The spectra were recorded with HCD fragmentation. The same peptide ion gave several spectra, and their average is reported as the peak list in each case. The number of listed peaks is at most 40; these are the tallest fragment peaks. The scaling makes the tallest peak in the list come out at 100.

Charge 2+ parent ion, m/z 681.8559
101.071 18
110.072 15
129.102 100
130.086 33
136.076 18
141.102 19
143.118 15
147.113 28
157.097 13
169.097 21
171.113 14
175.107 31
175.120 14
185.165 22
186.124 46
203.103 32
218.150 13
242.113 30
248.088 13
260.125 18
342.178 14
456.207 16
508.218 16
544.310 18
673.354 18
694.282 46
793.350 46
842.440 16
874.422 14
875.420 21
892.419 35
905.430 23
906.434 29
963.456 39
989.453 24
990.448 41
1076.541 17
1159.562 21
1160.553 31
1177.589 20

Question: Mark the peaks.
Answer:
mz,ion
129.102,y1-H2O
793.350,y8
186.124,b2
694.282,y7
963.456,y10
892.419,y9
130.086,y1-NH3
1160.553,y12-NH3
147.113,y1
169.097,b2-NH3
1177.589,y12
1076.541,y11
508.218,y5
143.118,int. AV-CO
171.113,int. AV
157.097,int. VG

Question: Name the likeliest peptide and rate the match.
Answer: GKTLAVVGESGC[Carbamidomethyl]GK (confidence 0.99)

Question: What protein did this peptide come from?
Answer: Dipeptide transport ATP-binding protein DppF (dppF, P37313), residues 48 to 61.

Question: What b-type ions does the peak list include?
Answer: b2.